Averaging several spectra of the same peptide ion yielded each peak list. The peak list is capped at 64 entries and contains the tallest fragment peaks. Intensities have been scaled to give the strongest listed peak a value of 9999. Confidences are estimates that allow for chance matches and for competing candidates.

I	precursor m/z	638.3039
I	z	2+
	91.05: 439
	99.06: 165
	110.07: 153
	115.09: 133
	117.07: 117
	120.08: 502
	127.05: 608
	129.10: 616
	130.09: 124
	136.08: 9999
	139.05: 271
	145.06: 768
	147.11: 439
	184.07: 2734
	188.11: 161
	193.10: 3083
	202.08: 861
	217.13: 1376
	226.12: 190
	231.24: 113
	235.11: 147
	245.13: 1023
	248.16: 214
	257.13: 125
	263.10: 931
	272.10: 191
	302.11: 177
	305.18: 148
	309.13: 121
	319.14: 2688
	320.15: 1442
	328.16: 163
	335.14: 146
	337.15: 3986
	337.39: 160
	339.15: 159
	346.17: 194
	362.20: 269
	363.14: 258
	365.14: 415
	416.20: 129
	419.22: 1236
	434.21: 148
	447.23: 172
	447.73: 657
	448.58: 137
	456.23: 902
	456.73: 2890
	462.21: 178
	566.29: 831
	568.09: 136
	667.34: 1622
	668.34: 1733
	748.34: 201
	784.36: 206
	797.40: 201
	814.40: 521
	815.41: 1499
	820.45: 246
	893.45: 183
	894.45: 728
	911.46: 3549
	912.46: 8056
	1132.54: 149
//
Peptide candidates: {"GSGYPFTFGGGTK": "firm, 99%"}
Formula: C59H82N14O18
Residues the ladder does not order: G1-S2
Peak labels:
136.08  imm. Y
337.15  a_4
911.46  y_9
184.07  b_3-H2O
319.14  FGGG internal
667.34  y_7
217.13  PF-CO internal
419.22  y_5
245.13  PF internal
456.23  y_9^2
202.08  b_3
566.29  y_6
145.06  b_2
129.10  y_1-H2O
127.05  b_2-H2O
814.40  y_8
120.08  imm. F
147.11  y_1
365.14  b_4
362.20  y_4
248.16  y_2
346.17  PFT internal
893.45  y_9-H2O
447.23  y_9-H2O^2
328.16  PFT-H2O internal
305.18  y_3
130.09  y_1-NH3
117.07  a_2

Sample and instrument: Fragmentation: HCD.